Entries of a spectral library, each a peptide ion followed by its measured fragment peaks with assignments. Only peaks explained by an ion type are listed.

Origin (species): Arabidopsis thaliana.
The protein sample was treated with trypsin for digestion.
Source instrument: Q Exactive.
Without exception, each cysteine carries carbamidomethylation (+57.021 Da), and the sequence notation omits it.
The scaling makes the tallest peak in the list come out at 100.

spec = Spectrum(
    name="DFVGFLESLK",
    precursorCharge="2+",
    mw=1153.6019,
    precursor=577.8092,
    data=[(476.270,9,"y4"),(589.353,11,"y5"),(736.425,19,"y6"),(793.449,100,"y7"),(892.512,55,"y8")]
)
How sure: secure

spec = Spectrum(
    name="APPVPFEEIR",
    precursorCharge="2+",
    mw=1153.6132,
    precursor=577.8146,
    data=[(395.706,6,"y6++"),(542.294,26,"y9++"),(546.291,1,"y4"),(693.359,2,"y5"),(773.382,3,"y6-NH3"),(790.410,59,"y6"),(889.478,7,"y7"),(969.499,2,"y8-NH3"),(986.531,100,"y8")]
)
How sure: secure

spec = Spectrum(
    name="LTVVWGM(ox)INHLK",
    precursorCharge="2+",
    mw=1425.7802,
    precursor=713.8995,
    data=[(397.263,12,"y3"),(413.276,11,"b4"),(507.763,16,"y8++"),(511.302,10,"y4"),(557.290,11,"y9++"),(764.446,30,"y7-CH4SO"),(771.420,8,"y6"),(828.447,52,"y7"),(950.519,62,"y8-CH4SO"),(997.489,8,"y8-NH3"),(1014.522,100,"y8"),(1049.589,22,"y9-CH4SO"),(1113.587,31,"y9"),(1212.644,13,"y10")]
)
How sure: secure